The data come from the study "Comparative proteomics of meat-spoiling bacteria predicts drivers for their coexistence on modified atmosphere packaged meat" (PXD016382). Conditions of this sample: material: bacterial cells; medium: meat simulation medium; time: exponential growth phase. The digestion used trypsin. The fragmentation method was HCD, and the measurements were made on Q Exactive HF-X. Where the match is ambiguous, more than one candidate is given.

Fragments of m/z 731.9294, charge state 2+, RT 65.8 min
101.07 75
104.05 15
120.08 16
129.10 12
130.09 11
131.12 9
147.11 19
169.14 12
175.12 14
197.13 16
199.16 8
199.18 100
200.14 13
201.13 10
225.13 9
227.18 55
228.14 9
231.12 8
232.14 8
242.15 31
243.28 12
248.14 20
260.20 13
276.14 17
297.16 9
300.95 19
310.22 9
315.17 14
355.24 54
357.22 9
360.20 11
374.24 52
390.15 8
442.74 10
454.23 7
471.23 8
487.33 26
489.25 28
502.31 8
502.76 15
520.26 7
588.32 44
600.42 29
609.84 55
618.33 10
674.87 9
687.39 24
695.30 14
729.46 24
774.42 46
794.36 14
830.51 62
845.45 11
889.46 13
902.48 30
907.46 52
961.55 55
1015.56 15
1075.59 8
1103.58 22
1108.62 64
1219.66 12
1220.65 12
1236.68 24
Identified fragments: 101.07: imm. Q | 104.05: imm. M | 120.08: imm. F | 129.10: y1-H2O | 130.09: y1-NH3 | 147.11: y1 | 199.18: a2 | 200.14: IN-CO internal | 227.18: b2 | 228.14: IN internal | 242.15: LQ internal | 248.14: QF-CO internal | 260.20: y2 | 276.14: QF internal | 355.24: b3 | 357.22: y3-NH3 | 374.24: y3 | 487.33: y4 | 502.31: b4 | 520.26: LQFM internal | 600.42: y5 | 609.84: y10-H2O++ | 729.46: y6 | 830.51: y7 | 961.55: y8 | 1108.62: y9 | 1219.66: y10-NH3 | 1236.68: y10
Assignment: LLQFMTELINIK (99%)
Modifications: none
Molecular formula: C68H115N15O18S
Calculated monoisotopic mass: 1461.8265 Da
Precursor error: +12.1 ppm
Cleavages seen: 10 of 11
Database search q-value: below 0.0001
Measured neutral mass: 1461.844 Da
Residues the ladder does not order: none